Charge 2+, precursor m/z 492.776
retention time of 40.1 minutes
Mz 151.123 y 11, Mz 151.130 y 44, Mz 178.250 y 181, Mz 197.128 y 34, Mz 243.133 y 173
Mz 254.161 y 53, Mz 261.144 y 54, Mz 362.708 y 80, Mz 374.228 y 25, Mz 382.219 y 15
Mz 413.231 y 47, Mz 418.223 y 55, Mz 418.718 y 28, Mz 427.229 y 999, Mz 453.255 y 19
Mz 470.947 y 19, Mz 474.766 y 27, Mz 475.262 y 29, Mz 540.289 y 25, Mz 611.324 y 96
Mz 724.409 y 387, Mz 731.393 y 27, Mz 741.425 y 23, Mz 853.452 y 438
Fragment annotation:
mz,ion
261.14,y2 +EL
374.23,y3 +L
731.39,y7
254.16,b2 +RP
382.22,b3 +Q
453.26,b4 +A
540.29,b5 +S
611.32,b6 +A
724.41,b7 +L
362.71,b7²⁺
853.45,b8 +E
427.23,b8²⁺
243.13,y2-H2O
418.22,b8-H2O²⁺
418.72,b8-NH3²⁺
Sequences that fit: {"RPQASALEL": "99%"}
Share of listed intensity explained: 86% | Observed mass: 983.537 Da | Stretches of unproven order: R1-P2

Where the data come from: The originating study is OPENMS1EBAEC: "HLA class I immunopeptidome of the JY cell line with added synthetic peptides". Organism(s): Homo sapiens. The sample: strain: JY cell line. These peptides were analyzed without prior protease digestion. How were the ions fragmented? By CID.